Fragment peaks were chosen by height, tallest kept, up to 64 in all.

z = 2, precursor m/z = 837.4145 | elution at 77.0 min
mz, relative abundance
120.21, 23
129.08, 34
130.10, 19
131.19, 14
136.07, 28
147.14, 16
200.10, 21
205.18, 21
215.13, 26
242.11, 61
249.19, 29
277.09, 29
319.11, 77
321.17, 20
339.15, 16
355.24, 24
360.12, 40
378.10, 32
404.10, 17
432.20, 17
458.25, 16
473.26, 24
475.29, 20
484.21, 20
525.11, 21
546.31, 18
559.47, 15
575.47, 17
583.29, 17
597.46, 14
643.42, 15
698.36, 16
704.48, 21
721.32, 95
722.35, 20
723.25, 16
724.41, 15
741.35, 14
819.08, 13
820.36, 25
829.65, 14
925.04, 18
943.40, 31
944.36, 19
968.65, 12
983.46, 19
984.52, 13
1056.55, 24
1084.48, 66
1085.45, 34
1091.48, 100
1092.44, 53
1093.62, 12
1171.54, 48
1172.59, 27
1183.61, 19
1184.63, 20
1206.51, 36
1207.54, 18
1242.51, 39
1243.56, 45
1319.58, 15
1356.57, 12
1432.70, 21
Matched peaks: {"147.14": "y1", "321.17": "y3", "484.21": "y4", "698.36": "y6", "943.40": "y8", "1056.55": "y9", "1171.54": "y10", "1242.51": "y11", "205.18": "b2", "319.11": "b3", "432.20": "b4", "129.08": "y1-H2O", "475.29": "a5", "136.07": "Imm-Y", "944.36": "y8 isotope"}
Best candidate: FGNLADINMTLYSSK [almost certain, 99%]
PTMs: none
Chemical formula: C74H116N18O24S
Intensity explained: 25%
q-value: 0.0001
Residues whose order the peaks leave open: F1-G2, N8-M9, T10-L11

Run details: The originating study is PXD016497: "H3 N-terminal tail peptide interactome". The analysed material came from Xenopus laevis. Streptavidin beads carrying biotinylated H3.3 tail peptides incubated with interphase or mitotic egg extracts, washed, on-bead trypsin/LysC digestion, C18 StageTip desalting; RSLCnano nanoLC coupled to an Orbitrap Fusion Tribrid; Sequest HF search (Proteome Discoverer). Conditions of this sample: material: egg extract; extract: biotinylated H3.3 N-terminal tail peptide pull-down, streptavidin beads. Protein digestion was performed with trypsin. The fragments were produced by HCD. Fragment masses are of low resolution, good to about 0.5 m/z.